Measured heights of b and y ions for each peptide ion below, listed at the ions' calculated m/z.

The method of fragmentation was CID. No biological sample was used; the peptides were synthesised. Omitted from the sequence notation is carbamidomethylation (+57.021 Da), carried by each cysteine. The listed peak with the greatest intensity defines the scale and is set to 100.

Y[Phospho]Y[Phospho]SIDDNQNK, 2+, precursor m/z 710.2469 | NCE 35
Mz:261.156 | intensity:8 | assignment:y2 / Mz:389.214 | intensity:5 | assignment:y3 / Mz:423.701 | intensity:1 | assignment:y7(2+) / Mz:467.217 | intensity:3 | assignment:y8(2+) / Mz:487.067 | intensity:73 | assignment:b2
Mz:503.257 | intensity:19 | assignment:y4 / Mz:574.099 | intensity:29 | assignment:b3 / Mz:588.732 | intensity:6 | assignment:y9(2+) / Mz:618.284 | intensity:44 | assignment:y5 / Mz:687.183 | intensity:65 | assignment:b4
Mz:733.311 | intensity:100 | assignment:y6 / Mz:802.210 | intensity:28 | assignment:b5 / Mz:846.395 | intensity:28 | assignment:y7 / Mz:917.237 | intensity:13 | assignment:b6 / Mz:933.427 | intensity:80 | assignment:y8
Mz:1031.280 | intensity:4 | assignment:b7 / Mz:1159.338 | intensity:9 | assignment:b8 / Mz:1176.457 | intensity:3 | assignment:y9 / Mz:1273.381 | intensity:8 | assignment:b9

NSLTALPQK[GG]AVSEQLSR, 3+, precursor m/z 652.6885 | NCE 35
Mz:202.082 | intensity:3 | assignment:b2 / Mz:262.151 | intensity:3 | assignment:y2 / Mz:315.166 | intensity:8 | assignment:b3 / Mz:375.235 | intensity:3 | assignment:y3 / Mz:416.214 | intensity:5 | assignment:b4
Mz:487.251 | intensity:3 | assignment:b5 / Mz:503.294 | intensity:4 | assignment:y4 / Mz:534.296 | intensity:1 | assignment:b9(2+) / Mz:566.309 | intensity:2 | assignment:y9(2+) / Mz:569.814 | intensity:5 | assignment:b10(2+)
Mz:600.335 | intensity:9 | assignment:b6 / Mz:619.349 | intensity:4 | assignment:b11(2+) / Mz:630.339 | intensity:4 | assignment:y10(2+) / Mz:632.336 | intensity:7 | assignment:y5 / Mz:678.865 | intensity:23 | assignment:y11(2+)
Mz:719.368 | intensity:22 | assignment:y6 / Mz:727.386 | intensity:1 | assignment:b13(2+) / Mz:735.407 | intensity:12 | assignment:y12(2+) / Mz:770.926 | intensity:22 | assignment:y13(2+) / Mz:791.415 | intensity:2 | assignment:b14(2+)
Mz:818.437 | intensity:6 | assignment:y7 / Mz:821.450 | intensity:100 | assignment:y14(2+) / Mz:825.446 | intensity:1 | assignment:b8 / Mz:847.957 | intensity:4 | assignment:b15(2+) / Mz:877.992 | intensity:26 | assignment:y15(2+)
Mz:889.474 | intensity:2 | assignment:y8 / Mz:891.473 | intensity:2 | assignment:b16(2+) / Mz:921.508 | intensity:4 | assignment:y16(2+)

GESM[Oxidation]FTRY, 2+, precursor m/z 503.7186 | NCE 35
Mz:182.081 | intensity:11 | assignment:y1 / Mz:187.071 | intensity:9 | assignment:b2 / Mz:274.103 | intensity:4 | assignment:b3 / Mz:338.182 | intensity:23 | assignment:y2 / Mz:367.171 | intensity:4 | assignment:y5(2+)
Mz:410.687 | intensity:100 | assignment:y6(2+) / Mz:413.182 | intensity:21 | assignment:b7(2+) / Mz:421.139 | intensity:9 | assignment:b4 / Mz:439.230 | intensity:21 | assignment:y3 / Mz:475.208 | intensity:15 | assignment:y7(2+)
Mz:568.207 | intensity:6 | assignment:b5 / Mz:586.298 | intensity:26 | assignment:y4 / Mz:669.255 | intensity:9 | assignment:b6 / Mz:733.334 | intensity:9 | assignment:y5 / Mz:820.366 | intensity:25 | assignment:y6
Mz:825.356 | intensity:26 | assignment:b7

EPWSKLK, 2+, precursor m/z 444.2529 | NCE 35
Mz:147.113 | intensity:14 | assignment:y1 / Mz:227.103 | intensity:3 | assignment:b2 / Mz:260.197 | intensity:10 | assignment:y2 / Mz:331.205 | intensity:35 | assignment:y5(2+) / Mz:379.732 | intensity:100 | assignment:y6(2+)
Mz:388.292 | intensity:5 | assignment:y3 / Mz:413.182 | intensity:4 | assignment:b3 / Mz:475.324 | intensity:24 | assignment:y4 / Mz:628.309 | intensity:3 | assignment:b5 / Mz:661.403 | intensity:23 | assignment:y5
Mz:741.393 | intensity:16 | assignment:b6 / Mz:758.456 | intensity:5 | assignment:y6

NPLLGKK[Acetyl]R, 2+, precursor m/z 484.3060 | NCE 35
Mz:175.119 | intensity:3 | assignment:y1 / Mz:212.103 | intensity:14 | assignment:b2 / Mz:265.674 | intensity:3 | assignment:y4(2+) / Mz:322.216 | intensity:2 | assignment:y5(2+) / Mz:325.187 | intensity:39 | assignment:b3
Mz:345.224 | intensity:11 | assignment:y2 / Mz:378.758 | intensity:33 | assignment:y6(2+) / Mz:427.285 | intensity:73 | assignment:y7(2+) / Mz:438.271 | intensity:21 | assignment:b4 / Mz:473.319 | intensity:7 | assignment:y3
Mz:495.293 | intensity:2 | assignment:b5 / Mz:530.341 | intensity:100 | assignment:y4 / Mz:623.388 | intensity:3 | assignment:b6 / Mz:643.425 | intensity:58 | assignment:y5 / Mz:756.509 | intensity:10 | assignment:y6
Mz:793.493 | intensity:4 | assignment:b7 / Mz:853.562 | intensity:9 | assignment:y7

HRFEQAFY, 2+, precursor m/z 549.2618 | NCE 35
Mz:182.081 | intensity:3 | assignment:y1 / Mz:294.167 | intensity:4 | assignment:b2 / Mz:329.150 | intensity:10 | assignment:y2 / Mz:349.672 | intensity:5 | assignment:b5(2+) / Mz:385.191 | intensity:37 | assignment:b6(2+)
Mz:400.187 | intensity:1 | assignment:y3 / Mz:441.236 | intensity:2 | assignment:b3 / Mz:458.725 | intensity:100 | assignment:b7(2+) / Mz:528.245 | intensity:2 | assignment:y4 / Mz:570.278 | intensity:4 | assignment:b4
Mz:698.337 | intensity:6 | assignment:b5 / Mz:769.374 | intensity:24 | assignment:b6 / Mz:916.442 | intensity:9 | assignment:b7

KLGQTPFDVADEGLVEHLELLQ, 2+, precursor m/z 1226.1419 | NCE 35
Mz:528.314 | intensity:3 | assignment:b5 / Mz:736.375 | intensity:2 | assignment:b14(2+) / Mz:752.430 | intensity:5 | assignment:y6 / Mz:772.435 | intensity:2 | assignment:b7 / Mz:881.473 | intensity:4 | assignment:y7
Mz:887.462 | intensity:17 | assignment:b8 / Mz:918.960 | intensity:10 | assignment:b17(2+) / Mz:962.489 | intensity:2 | assignment:y17(2+) / Mz:975.502 | intensity:6 | assignment:b18(2+) / Mz:980.541 | intensity:4 | assignment:y8
Mz:986.531 | intensity:7 | assignment:b9 / Mz:1040.023 | intensity:36 | assignment:b19(2+) / Mz:1057.568 | intensity:5 | assignment:b10 / Mz:1093.625 | intensity:3 | assignment:y9 / Mz:1096.565 | intensity:61 | assignment:b20(2+)
Mz:1105.552 | intensity:3 | assignment:y20(2+) / Mz:1150.647 | intensity:6 | assignment:y10 / Mz:1153.107 | intensity:100 | assignment:b21(2+) / Mz:1162.094 | intensity:3 | assignment:y21(2+) / Mz:1172.595 | intensity:24 | assignment:b11
Mz:1279.689 | intensity:12 | assignment:y11 / Mz:1301.637 | intensity:6 | assignment:b12 / Mz:1358.659 | intensity:1 | assignment:b13 / Mz:1394.716 | intensity:4 | assignment:y12 / Mz:1465.753 | intensity:7 | assignment:y13
Mz:1471.743 | intensity:4 | assignment:b14 / Mz:1564.822 | intensity:13 | assignment:y14 / Mz:1570.811 | intensity:9 | assignment:b15 / Mz:1679.849 | intensity:2 | assignment:y15 / Mz:1699.854 | intensity:7 | assignment:b16
Mz:1836.913 | intensity:3 | assignment:b17 / Mz:1923.970 | intensity:7 | assignment:y17 / Mz:1949.997 | intensity:2 | assignment:b18

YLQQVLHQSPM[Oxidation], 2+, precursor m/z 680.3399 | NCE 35
Mz:263.106 | intensity:55 | assignment:y2 / Mz:277.155 | intensity:2 | assignment:b2 / Mz:350.138 | intensity:5 | assignment:y3 / Mz:405.213 | intensity:4 | assignment:b3 / Mz:441.745 | intensity:1 | assignment:b7(2+)
Mz:478.197 | intensity:6 | assignment:y4 / Mz:533.272 | intensity:12 | assignment:b4 / Mz:542.266 | intensity:10 | assignment:y9(2+) / Mz:549.291 | intensity:6 | assignment:b9(2+) / Mz:597.817 | intensity:13 | assignment:b10(2+)
Mz:598.808 | intensity:8 | assignment:y10(2+) / Mz:615.255 | intensity:29 | assignment:y5 / Mz:632.340 | intensity:14 | assignment:b5 / Mz:728.340 | intensity:24 | assignment:y6 / Mz:745.424 | intensity:47 | assignment:b6
Mz:827.408 | intensity:8 | assignment:y7 / Mz:882.483 | intensity:8 | assignment:b7 / Mz:955.467 | intensity:9 | assignment:y8 / Mz:1010.542 | intensity:9 | assignment:b8 / Mz:1083.525 | intensity:3 | assignment:y9
Mz:1097.574 | intensity:100 | assignment:b9 / Mz:1194.627 | intensity:3 | assignment:b10

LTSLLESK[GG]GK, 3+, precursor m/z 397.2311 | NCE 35
Mz:147.113 | intensity:1 | assignment:y1 / Mz:204.134 | intensity:14 | assignment:y2 / Mz:215.139 | intensity:24 | assignment:b2 / Mz:267.156 | intensity:17 | assignment:y4(2+) / Mz:302.171 | intensity:1 | assignment:b3
Mz:331.677 | intensity:7 | assignment:y5(2+) / Mz:388.219 | intensity:13 | assignment:y6(2+) / Mz:415.255 | intensity:11 | assignment:b4 / Mz:444.761 | intensity:5 | assignment:y7(2+) / Mz:446.272 | intensity:9 | assignment:y3
Mz:488.277 | intensity:100 | assignment:y8(2+) / Mz:493.779 | intensity:3 | assignment:b8(2+) / Mz:528.339 | intensity:10 | assignment:b5 / Mz:533.304 | intensity:36 | assignment:y4 / Mz:538.801 | intensity:44 | assignment:y9(2+)
Mz:657.382 | intensity:4 | assignment:b6 / Mz:662.347 | intensity:13 | assignment:y5 / Mz:775.431 | intensity:7 | assignment:y6

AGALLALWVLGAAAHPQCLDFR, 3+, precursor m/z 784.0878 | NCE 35
Mz:313.187 | intensity:5 | assignment:b4 / Mz:322.187 | intensity:10 | assignment:y2 / Mz:426.271 | intensity:11 | assignment:b5 / Mz:468.224 | intensity:3 | assignment:y7(2+) / Mz:497.308 | intensity:14 | assignment:b6
Mz:536.753 | intensity:12 | assignment:y8(2+) / Mz:550.298 | intensity:2 | assignment:y4 / Mz:572.272 | intensity:8 | assignment:y9(2+) / Mz:607.790 | intensity:17 | assignment:y10(2+) / Mz:610.392 | intensity:20 | assignment:b7
Mz:643.309 | intensity:36 | assignment:y11(2+) / Mz:671.820 | intensity:74 | assignment:y12(2+) / Mz:708.411 | intensity:3 | assignment:b15(2+) / Mz:710.329 | intensity:2 | assignment:y5 / Mz:728.362 | intensity:24 | assignment:y13(2+)
Mz:756.938 | intensity:3 | assignment:b16(2+) / Mz:777.896 | intensity:7 | assignment:y14(2+) / Mz:796.472 | intensity:6 | assignment:b8 / Mz:870.936 | intensity:100 | assignment:y15(2+) / Mz:895.540 | intensity:18 | assignment:b9
Mz:900.983 | intensity:2 | assignment:b18(2+) / Mz:927.478 | intensity:66 | assignment:y16(2+) / Mz:935.440 | intensity:17 | assignment:y7 / Mz:957.525 | intensity:1 | assignment:b19(2+) / Mz:962.996 | intensity:92 | assignment:y17(2+)
Mz:1008.624 | intensity:33 | assignment:b10 / Mz:1015.038 | intensity:2 | assignment:b20(2+) / Mz:1019.538 | intensity:54 | assignment:y18(2+) / Mz:1065.646 | intensity:12 | assignment:b11 / Mz:1076.080 | intensity:3 | assignment:y19(2+)
Mz:1088.572 | intensity:2 | assignment:b21(2+) / Mz:1111.599 | intensity:2 | assignment:y20(2+) / Mz:1136.683 | intensity:7 | assignment:b12 / Mz:1207.720 | intensity:3 | assignment:b13 / Mz:1278.757 | intensity:3 | assignment:b14

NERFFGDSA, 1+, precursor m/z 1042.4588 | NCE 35
Mz:400.194 | intensity:4 | assignment:b3 / Mz:799.373 | intensity:14 | assignment:y7 / Mz:866.379 | intensity:100 | assignment:b7 / Mz:928.416 | intensity:2 | assignment:y8 / Mz:953.411 | intensity:4 | assignment:b8

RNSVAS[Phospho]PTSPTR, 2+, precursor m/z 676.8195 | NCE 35
Mz:271.151 | intensity:4 | assignment:b2 / Mz:276.167 | intensity:2 | assignment:y2 / Mz:358.183 | intensity:1 | assignment:b3 / Mz:373.219 | intensity:13 | assignment:y3 / Mz:447.197 | intensity:1 | assignment:b8(2+)
Mz:457.252 | intensity:5 | assignment:b4 / Mz:460.251 | intensity:12 | assignment:y4 / Mz:528.289 | intensity:8 | assignment:b5 / Mz:539.240 | intensity:4 | assignment:b10(2+) / Mz:541.748 | intensity:2 | assignment:y10(2+)
Mz:561.299 | intensity:5 | assignment:y5 / Mz:598.769 | intensity:17 | assignment:y11(2+) / Mz:658.352 | intensity:100 | assignment:y6 / Mz:695.287 | intensity:1 | assignment:b6 / Mz:825.350 | intensity:4 | assignment:y7
Mz:893.388 | intensity:1 | assignment:b8 / Mz:896.387 | intensity:2 | assignment:y8 / Mz:980.420 | intensity:2 | assignment:b9 / Mz:1077.472 | intensity:1 | assignment:b10 / Mz:1082.488 | intensity:3 | assignment:y10
Mz:1178.520 | intensity:2 | assignment:b11 / Mz:1196.531 | intensity:1 | assignment:y11